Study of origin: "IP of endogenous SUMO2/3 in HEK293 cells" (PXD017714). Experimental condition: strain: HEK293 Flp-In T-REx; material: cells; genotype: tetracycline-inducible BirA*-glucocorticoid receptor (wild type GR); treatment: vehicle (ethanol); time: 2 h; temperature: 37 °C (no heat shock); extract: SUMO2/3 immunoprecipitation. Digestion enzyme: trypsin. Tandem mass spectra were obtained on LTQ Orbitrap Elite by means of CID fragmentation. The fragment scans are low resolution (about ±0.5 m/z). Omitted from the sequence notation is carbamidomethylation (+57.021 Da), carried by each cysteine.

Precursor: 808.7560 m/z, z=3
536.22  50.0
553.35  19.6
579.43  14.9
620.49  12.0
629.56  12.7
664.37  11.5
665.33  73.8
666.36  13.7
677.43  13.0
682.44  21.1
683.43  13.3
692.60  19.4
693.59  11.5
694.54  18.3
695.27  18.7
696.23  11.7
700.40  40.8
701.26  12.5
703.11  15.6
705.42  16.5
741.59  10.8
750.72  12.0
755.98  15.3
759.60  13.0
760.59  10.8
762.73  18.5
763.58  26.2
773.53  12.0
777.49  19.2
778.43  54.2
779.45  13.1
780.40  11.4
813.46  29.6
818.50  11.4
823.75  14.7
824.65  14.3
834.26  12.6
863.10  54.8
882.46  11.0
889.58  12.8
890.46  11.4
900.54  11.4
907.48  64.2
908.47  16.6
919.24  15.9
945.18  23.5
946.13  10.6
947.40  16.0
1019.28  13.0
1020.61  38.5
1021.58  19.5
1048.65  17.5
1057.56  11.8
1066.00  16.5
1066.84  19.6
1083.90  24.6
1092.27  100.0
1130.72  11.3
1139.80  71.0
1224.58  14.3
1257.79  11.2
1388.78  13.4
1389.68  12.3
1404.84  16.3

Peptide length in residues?
21 residues in total.

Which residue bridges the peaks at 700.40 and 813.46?
Here the gap is 113.06, a match for leucine or isoleucine (L/I) with its residue mass of 113.08.

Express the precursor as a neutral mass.
2423.246 Da, where the mass equals 3 times (m/z − 1.00728).

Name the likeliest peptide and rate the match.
{"QIPFTILSGDQGFLELENQFK": "98%"}

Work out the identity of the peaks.
536.22 [y4] | 620.49 [b12-H2O++] | 629.56 [b12++] | 665.33 [y5] | 666.36 [y5 isotope] | 682.44 [b6-H2O] | 700.40 [b6] | 701.26 [b6 isotope] | 703.11 [b13++] | 759.60 [b14++] | 778.43 [y6] | 779.45 [y6 isotope] | 813.46 [b7] | 863.10 [y15++] | 900.54 [b8] | 907.48 [y7] | 908.47 [y7 isotope] | 945.18 [b17++] | 1020.61 [y8] | 1021.58 [y8 isotope] | 1066.00 [b19++] | 1092.27 [y19++] | 1130.72 [b20-H2O++] | 1139.80 [b20++] | 1224.58 [y10]